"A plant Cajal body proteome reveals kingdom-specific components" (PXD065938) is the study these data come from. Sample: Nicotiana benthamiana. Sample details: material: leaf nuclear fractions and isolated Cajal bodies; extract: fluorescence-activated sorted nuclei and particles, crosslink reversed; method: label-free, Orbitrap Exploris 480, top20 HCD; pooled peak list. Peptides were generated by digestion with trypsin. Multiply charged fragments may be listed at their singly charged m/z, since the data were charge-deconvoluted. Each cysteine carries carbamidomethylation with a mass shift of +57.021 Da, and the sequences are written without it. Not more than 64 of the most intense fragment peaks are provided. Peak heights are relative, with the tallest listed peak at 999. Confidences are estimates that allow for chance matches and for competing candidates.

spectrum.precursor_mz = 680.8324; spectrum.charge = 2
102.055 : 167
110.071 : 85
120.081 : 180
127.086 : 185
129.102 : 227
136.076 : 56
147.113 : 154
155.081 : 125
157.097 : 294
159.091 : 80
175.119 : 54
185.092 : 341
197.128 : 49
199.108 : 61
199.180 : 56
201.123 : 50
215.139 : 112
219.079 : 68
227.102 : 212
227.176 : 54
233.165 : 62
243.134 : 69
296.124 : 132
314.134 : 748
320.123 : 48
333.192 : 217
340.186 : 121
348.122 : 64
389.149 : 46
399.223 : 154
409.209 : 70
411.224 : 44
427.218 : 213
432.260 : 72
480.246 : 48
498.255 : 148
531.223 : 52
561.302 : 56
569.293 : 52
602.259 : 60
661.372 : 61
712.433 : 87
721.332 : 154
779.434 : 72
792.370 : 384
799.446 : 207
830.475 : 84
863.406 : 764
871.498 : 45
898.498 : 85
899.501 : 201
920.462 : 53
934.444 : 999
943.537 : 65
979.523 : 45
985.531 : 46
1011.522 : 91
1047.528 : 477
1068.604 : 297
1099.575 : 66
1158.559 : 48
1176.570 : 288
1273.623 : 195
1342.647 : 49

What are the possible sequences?
SPELAAACEVWK - very high

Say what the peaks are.
- 934.444: y8
- 863.406: y7
- 314.134: b3
- 1047.528: y9
- 792.370: y6
- 185.092: b2
- 157.097: a2
- 1176.570: y10
- 129.102: y1-H2O
- 333.192: y2
- 427.218: b4
- 227.102: int. PE
- 1273.623: y11
- 102.055: immonium E
- 721.332: y5
- 147.113: y1
- 399.223: a4
- 498.255: b5
- 296.124: b3-H2O
- 340.186: int. PEL
- 215.139: int. EL-CO
- 159.091: immonium W
- 432.260: y3
- 409.209: b4-H2O
- 243.134: int. EL
- 199.108: int. PE-CO
- 561.302: y4
- 569.293: b6
- 1158.559: y10-H2O
- 480.246: b5-H2O
- 389.149: int. CEV
- 411.224: int. PELA

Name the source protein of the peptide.
Ribulose bisphosphate carboxylase large chain (rbcL, Q3C1J4, Nicotiana sylvestris), residues 452 to 463; number of other genes with the same peptide: 1.

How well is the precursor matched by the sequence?
The error is +0.7 ppm, given a calculated m/z of 680.8319.

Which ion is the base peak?
The annotation at m/z 934.444 is y8, which stands for the last 8 residues (AAACEVWK), charge 1+.